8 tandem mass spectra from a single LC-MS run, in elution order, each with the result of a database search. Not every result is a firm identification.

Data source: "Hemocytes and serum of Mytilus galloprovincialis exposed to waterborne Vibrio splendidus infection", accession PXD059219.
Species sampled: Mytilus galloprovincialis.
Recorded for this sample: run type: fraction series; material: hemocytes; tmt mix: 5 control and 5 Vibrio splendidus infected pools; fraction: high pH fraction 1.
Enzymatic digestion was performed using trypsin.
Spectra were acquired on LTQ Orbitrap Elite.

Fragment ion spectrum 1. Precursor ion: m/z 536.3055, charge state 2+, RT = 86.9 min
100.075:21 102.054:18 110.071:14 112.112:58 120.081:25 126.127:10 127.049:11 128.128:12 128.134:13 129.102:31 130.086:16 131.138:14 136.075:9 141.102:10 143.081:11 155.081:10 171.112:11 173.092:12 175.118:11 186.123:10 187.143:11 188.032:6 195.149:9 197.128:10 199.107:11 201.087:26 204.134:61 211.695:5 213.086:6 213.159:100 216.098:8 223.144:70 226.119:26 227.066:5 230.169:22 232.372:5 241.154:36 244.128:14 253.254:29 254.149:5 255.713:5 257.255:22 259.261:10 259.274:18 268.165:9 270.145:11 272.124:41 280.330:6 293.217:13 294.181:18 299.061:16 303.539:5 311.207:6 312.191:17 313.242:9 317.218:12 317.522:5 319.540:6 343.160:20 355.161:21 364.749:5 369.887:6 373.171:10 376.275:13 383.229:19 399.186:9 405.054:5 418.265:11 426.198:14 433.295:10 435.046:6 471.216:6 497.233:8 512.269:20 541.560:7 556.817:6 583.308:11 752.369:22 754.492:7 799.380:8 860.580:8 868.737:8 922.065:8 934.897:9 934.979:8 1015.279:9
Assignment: (+26)-ITAAEAATIGK [90%]
Matched intensity: 47%
Bond coverage: 8 of 10
Interpreted peaks: 102.054 (imm. E), 112.112 (a1), 129.102 (y1-H2O), 130.086 (y1-NH3), 186.123 (y2-H2O), 204.134 (y2), 213.159 (a2), 223.144 (b2-H2O), 226.119 (TAA-H2O internal), 241.154 (b2), 244.128 (TAA internal), 272.124 (AAE internal), 294.181 (b3-H2O), 312.191 (b3), 317.218 (y3), 343.160 (AAEA internal), 373.171 (TAAE internal), 383.229 (b4), 418.265 (y4), 512.269 (b5), 583.308 (b6)

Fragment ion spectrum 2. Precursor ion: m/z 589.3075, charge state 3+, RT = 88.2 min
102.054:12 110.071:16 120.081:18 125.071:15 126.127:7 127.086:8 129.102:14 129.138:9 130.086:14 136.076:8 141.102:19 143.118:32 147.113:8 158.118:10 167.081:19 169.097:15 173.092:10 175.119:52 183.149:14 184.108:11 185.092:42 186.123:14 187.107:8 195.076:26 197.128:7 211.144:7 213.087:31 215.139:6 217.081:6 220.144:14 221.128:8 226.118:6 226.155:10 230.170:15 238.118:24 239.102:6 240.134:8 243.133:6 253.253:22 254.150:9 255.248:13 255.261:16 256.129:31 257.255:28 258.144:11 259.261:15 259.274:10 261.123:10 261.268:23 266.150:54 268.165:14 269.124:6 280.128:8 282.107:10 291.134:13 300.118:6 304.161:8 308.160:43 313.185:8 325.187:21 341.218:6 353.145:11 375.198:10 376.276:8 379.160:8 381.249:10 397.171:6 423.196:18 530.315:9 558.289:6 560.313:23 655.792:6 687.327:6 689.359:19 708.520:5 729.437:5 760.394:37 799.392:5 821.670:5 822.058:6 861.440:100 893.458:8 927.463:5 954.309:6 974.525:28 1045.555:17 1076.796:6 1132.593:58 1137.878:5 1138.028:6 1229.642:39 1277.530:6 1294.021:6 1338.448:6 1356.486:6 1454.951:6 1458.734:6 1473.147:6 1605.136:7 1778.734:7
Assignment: NPLPDPSAITAEK(cam)AER [75%] / something unlisted [25%]
Interpreted peaks: 102.054 (imm. E), 175.119 (y1), 184.108 (a2), 195.076 (b2-NH3), 238.118 (PSA-H2O internal), 256.129 (PSA internal), 282.107 (DPS-H2O internal), 300.118 (DPS internal), 304.161 (y2), 308.160 (b3-NH3), 325.187 (b3), 375.198 (y3), 397.171 (PDPS internal), 558.289 (y10-NH3(2+)), 560.313 (y4), 689.359 (y5), 760.394 (y6), 861.440 (y7), 974.525 (y8), 1045.555 (y9), 1132.593 (y10), 1229.642 (y11)

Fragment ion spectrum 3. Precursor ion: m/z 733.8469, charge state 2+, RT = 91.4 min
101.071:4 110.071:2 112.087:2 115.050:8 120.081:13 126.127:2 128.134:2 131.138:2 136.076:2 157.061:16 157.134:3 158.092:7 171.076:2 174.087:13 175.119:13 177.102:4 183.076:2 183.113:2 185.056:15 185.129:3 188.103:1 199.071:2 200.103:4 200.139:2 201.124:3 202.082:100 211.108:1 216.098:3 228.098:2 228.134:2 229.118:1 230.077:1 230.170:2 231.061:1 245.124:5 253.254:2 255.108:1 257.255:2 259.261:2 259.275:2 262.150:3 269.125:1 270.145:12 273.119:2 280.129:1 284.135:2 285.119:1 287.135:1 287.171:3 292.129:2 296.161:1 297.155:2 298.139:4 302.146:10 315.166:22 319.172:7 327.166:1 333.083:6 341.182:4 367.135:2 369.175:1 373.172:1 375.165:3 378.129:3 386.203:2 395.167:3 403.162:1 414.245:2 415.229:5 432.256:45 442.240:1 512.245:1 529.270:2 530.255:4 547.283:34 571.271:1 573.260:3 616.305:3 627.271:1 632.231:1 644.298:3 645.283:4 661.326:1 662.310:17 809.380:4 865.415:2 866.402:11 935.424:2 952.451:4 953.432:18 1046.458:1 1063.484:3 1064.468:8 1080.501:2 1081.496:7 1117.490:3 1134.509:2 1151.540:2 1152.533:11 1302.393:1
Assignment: SNLAQSGFN(deam)DLGSR [99%]
Matched intensity: 78%
Bond coverage: 12 of 13
Interpreted peaks: 101.071 (imm. Q), 112.087 (imm. R-NH3), 120.081 (imm. F), 157.134 (LA-CO internal), 158.092 (y1-NH3), 174.087 (a2), 175.119 (y1), 185.056 (b2-NH3), 185.129 (LA internal), 188.103 (QS-CO internal), 200.103 (AQ internal), 200.139 (NL-CO internal), 201.124 (DL-CO internal), 202.082 (b2), 216.098 (QS internal), 228.134 (NL internal), 229.118 (DL internal), 231.061 (N(deam)D internal), 245.124 (y2-NH3), 255.108 (QSG-H2O internal), 262.150 (y2), 269.125 (AQS-H2O internal), 273.119 (QSG internal), 287.135 (AQS internal), 287.171 (a3), 292.129 (SGF internal), 297.155 (b3-H2O), 298.139 (b3-NH3), 302.146 (y3-NH3), 315.166 (b3), 319.172 (y3), 369.175 (b4-NH3), 373.172 (DLGS internal), 378.129 (FN(deam)D internal), 386.203 (b4), 414.245 (y4-H2O), 415.229 (y4-NH3), 432.256 (y4), 529.270 (y5-H2O), 530.255 (y5-NH3), 547.283 (y5), 644.298 (y6-H2O), 645.283 (y6-NH3), 662.310 (y6), 809.380 (y7), 866.402 (y8), 935.424 (y9-H2O), 953.432 (y9), 1063.484 (y10-H2O), 1064.468 (y10-NH3), 1081.496 (y10), 1134.509 (y11-H2O), 1152.533 (y11)

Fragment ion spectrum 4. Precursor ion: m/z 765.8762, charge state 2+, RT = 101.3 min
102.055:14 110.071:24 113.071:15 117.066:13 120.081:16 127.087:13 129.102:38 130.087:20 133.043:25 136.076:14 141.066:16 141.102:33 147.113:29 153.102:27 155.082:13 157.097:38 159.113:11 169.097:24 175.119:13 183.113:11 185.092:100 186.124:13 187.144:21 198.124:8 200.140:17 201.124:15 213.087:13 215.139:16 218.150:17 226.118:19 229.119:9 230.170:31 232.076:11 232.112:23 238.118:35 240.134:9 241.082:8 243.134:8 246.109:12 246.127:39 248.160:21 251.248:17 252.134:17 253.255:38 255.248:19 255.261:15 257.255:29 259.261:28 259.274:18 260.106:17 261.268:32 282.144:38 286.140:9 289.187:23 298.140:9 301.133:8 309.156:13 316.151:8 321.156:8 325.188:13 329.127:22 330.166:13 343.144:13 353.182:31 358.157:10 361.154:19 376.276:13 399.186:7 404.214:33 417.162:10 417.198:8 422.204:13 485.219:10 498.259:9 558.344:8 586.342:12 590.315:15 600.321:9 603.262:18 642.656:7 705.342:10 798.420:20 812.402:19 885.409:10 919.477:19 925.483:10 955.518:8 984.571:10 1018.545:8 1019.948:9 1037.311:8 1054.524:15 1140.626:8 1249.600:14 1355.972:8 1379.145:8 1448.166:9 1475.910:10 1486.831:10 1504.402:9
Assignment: (+26)-TGPAC(cam)VTLDSVDAAK [90%]
Matched intensity: 37%
Bond coverage: 11 of 14
Interpreted peaks: 129.102 (y1-H2O), 130.087 (y1-NH3), 133.043 (imm. C(cam)), 147.113 (y1), 157.097 (a2), 185.092 (b2), 200.140 (y2-H2O), 201.124 (y2-NH3), 218.150 (y2), 226.118 (GPA internal), 282.144 (b3), 286.140 (VDA internal), 289.187 (y3), 298.140 (LDS-H2O internal), 316.151 (LDS internal), 325.188 (a4), 329.127 (PAC(cam) internal), 330.166 (TLD internal), 343.144 (C(cam)VT-H2O internal), 353.182 (b4), 361.154 (C(cam)VT internal), 404.214 (y4), 417.162 (DSVD internal), 417.198 (TLDS internal), 590.315 (y6), 705.342 (y7), 919.477 (y9), 1018.545 (y10), 1249.600 (y12)

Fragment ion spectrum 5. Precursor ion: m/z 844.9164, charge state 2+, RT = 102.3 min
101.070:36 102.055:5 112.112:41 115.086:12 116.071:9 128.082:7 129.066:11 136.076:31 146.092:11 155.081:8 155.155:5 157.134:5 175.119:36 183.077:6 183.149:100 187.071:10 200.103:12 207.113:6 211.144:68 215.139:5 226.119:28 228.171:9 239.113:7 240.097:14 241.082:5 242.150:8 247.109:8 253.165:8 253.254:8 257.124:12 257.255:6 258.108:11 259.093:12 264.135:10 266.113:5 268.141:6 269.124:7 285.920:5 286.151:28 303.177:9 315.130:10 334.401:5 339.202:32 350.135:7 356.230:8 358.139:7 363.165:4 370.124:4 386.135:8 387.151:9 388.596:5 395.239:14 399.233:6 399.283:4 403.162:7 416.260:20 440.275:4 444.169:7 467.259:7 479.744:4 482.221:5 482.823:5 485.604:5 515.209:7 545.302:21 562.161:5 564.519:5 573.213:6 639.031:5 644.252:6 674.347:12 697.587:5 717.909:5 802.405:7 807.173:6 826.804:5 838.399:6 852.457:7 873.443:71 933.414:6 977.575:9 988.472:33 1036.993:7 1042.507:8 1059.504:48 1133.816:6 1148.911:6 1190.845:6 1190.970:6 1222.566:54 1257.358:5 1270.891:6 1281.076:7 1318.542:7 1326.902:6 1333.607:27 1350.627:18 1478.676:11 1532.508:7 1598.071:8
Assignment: (+26)-LAQQYADAQEEIQR [85%] / something unlisted [15%]
Matched intensity: 65%
Bond coverage: 12 of 13
Interpreted peaks: 101.070 (imm. Q), 102.055 (imm. E), 112.112 (a1), 136.076 (imm. Y), 175.119 (y1), 183.149 (a2), 187.071 (AD internal), 200.103 (AQ internal), 211.144 (b2), 240.097 (QE-H2O internal), 241.082 (EE-H2O internal), 242.150 (IQ internal), 257.124 (QQ internal), 258.108 (QE internal), 259.093 (EE internal), 286.151 (y2-NH3), 303.177 (y2), 315.130 (DAQ internal), 339.202 (b3), 350.135 (YAD internal), 363.165 (QYA internal), 387.151 (QEE internal), 399.233 (y3-NH3), 416.260 (y3), 444.169 (DAQE internal), 467.259 (b4), 545.302 (y4), 674.347 (y5), 802.405 (y6), 873.443 (y7), 988.472 (y8), 1059.504 (y9), 1222.566 (y10), 1333.607 (y11-NH3), 1350.627 (y11), 1478.676 (y12)

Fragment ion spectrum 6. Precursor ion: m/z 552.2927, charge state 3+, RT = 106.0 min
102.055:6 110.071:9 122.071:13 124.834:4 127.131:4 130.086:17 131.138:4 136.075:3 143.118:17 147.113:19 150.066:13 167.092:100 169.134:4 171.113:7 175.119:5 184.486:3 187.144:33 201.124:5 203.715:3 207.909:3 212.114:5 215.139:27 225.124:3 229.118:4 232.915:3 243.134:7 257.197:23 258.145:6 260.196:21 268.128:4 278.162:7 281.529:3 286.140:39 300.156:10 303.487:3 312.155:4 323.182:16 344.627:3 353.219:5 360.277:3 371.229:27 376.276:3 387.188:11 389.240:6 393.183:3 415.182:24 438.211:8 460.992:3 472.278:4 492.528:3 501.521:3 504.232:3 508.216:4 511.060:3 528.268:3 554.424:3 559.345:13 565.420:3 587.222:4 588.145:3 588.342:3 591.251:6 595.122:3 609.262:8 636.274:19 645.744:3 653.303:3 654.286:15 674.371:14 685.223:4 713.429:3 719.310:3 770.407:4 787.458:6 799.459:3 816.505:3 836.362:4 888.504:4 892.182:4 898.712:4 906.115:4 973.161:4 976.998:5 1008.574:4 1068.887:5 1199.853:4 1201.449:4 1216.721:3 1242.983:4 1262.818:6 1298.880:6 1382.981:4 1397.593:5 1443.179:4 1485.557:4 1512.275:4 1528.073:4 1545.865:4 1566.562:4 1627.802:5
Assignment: (cam)-HKDDTITLDGIEIK [50%] / H(cam)KDDTITLDGIEIK [15%] / HK(cam)DDTITLDGIEIK [10%] / something unlisted [25%]
Interpreted peaks, taking the likeliest candidate: 102.055 (imm. E), 110.071 (imm. H), 130.086 (y1-NH3), 147.113 (y1), 167.092 (a1), 260.196 (y2), 286.140 (LDG internal), 300.156 (GIE internal), 323.182 (b2), 371.229 (y3-H2O), 387.188 (TLDG internal), 389.240 (y3), 415.182 (DGIE internal), 438.211 (b3), 559.345 (y5), 636.274 (b5-H2O), 654.286 (b5), 674.371 (y6), 787.458 (y7), 888.504 (y8)

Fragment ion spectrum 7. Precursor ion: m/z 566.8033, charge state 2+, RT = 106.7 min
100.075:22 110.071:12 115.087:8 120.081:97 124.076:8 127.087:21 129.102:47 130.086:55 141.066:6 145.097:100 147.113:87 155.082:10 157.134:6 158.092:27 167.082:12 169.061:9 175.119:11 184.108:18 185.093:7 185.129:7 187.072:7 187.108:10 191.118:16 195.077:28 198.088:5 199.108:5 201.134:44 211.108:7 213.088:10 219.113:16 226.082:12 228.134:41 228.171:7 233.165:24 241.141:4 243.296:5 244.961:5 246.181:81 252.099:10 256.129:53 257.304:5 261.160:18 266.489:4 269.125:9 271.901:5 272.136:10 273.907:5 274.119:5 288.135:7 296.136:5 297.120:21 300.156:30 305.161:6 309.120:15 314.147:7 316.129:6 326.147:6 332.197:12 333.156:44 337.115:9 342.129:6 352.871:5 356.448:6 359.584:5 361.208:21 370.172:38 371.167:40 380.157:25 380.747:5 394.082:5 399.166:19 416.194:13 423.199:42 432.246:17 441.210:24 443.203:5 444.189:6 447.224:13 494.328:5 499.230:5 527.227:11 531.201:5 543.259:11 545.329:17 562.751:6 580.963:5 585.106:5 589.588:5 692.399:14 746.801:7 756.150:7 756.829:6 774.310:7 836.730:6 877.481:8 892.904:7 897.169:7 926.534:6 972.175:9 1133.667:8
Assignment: (+26)-TQNAFLADVK [90%]
Matched intensity: 47%
Bond coverage: 8 of 9
Interpreted peaks: 100.075 (a1), 120.081 (imm. F), 129.102 (y1-H2O), 130.086 (y1-NH3), 147.113 (y1), 228.134 (a2), 228.171 (y2-H2O), 246.181 (y2), 256.129 (b2), 300.156 (LAD internal), 314.147 (QNA internal), 332.197 (AFL internal), 333.156 (NAF internal), 361.208 (y3), 370.172 (b3), 423.199 (b4-H2O), 432.246 (y4), 441.210 (b4), 447.224 (FLAD internal), 545.329 (y5), 692.399 (y6), 877.481 (y8)

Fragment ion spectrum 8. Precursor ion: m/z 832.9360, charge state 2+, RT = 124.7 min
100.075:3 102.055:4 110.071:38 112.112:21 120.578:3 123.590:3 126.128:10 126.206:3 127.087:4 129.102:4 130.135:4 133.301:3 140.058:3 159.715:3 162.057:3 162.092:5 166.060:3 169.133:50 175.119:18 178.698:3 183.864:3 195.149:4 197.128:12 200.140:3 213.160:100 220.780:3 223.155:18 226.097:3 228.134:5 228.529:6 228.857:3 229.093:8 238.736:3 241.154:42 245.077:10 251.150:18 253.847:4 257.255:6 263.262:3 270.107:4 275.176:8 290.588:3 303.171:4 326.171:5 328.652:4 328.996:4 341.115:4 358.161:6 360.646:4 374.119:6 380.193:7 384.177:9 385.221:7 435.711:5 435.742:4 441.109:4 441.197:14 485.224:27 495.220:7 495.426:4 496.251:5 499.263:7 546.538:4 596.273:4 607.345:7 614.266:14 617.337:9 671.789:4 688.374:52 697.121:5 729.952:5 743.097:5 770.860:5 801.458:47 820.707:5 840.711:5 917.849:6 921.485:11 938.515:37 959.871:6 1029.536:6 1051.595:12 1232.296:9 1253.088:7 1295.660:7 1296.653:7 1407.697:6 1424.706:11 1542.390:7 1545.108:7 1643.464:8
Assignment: (+26)-TLEDELHIATNNLR [85%] / something unlisted [15%]
Matched intensity: 60%
Bond coverage: 9 of 13
Interpreted peaks: 100.075 (a1), 102.055 (imm. E), 110.071 (imm. H), 175.119 (y1), 200.140 (NL-CO internal), 213.160 (a2), 223.155 (LH-CO internal), 228.134 (NL internal), 229.093 (NN internal), 241.154 (b2), 245.077 (ED internal), 251.150 (LH internal), 358.161 (LED internal), 374.119 (EDE internal), 380.193 (ELH internal), 385.221 (y3-NH3), 485.224 (b4), 495.220 (DELH internal), 499.263 (y4-NH3), 614.266 (b5), 617.337 (y5), 688.374 (y6), 801.458 (y7), 921.485 (y8-NH3), 938.515 (y8), 1051.595 (y9), 1295.660 (y11), 1296.653 (y11 isotope), 1407.697 (y12-NH3), 1424.706 (y12)